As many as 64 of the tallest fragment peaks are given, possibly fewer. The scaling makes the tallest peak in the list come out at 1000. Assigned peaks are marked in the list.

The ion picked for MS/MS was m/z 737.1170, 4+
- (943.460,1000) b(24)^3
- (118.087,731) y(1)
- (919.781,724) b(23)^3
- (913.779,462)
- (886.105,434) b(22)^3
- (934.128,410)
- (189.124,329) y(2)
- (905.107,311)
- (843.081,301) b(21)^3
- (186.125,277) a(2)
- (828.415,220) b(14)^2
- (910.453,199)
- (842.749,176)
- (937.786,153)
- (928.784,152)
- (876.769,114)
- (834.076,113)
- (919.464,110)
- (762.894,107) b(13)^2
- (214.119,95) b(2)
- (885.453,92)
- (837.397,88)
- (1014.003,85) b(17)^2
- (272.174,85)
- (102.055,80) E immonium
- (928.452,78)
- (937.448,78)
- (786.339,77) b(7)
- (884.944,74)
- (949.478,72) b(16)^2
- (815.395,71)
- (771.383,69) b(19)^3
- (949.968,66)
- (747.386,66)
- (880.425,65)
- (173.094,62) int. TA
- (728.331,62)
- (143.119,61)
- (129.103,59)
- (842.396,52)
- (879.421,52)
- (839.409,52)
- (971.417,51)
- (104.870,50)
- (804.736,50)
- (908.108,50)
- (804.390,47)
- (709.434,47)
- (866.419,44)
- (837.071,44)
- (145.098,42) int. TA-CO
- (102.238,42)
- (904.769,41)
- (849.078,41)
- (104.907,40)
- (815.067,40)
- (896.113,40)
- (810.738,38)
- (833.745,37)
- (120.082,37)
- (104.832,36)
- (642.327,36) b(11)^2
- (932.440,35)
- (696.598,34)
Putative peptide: NVDGREDVLERLQMLEEERTNETAV (very high, 99%)
PTMs: none | Chemical formula: C120H201N37O47S | Monoisotopic mass: 2944.4196 Da | Error: +6.5 ppm | Protein: SEC-C motif-containing protein (SAMN02745219_03519, A0A1M6MT38) | Precursor neutral mass: 2944.439 Da | Residues the ladder does not order: N1-V2, D3-D7, V8-R11, L12-Q13, L15-E16, E18-R19, T20-N21

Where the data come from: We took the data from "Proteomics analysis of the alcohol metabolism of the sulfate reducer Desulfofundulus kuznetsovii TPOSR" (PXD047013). The sample is from Desulfofundulus sp. TPOSR. The sample: strain: TPOSR (DSM 110707); genome: GCF_011393055.1; material: cells; treatment: methanol (20 mM) as electron donor; time: mid-exponential phase. Peptides were generated by digestion with trypsin. Measured on Orbitrap Exploris 480 (HCD).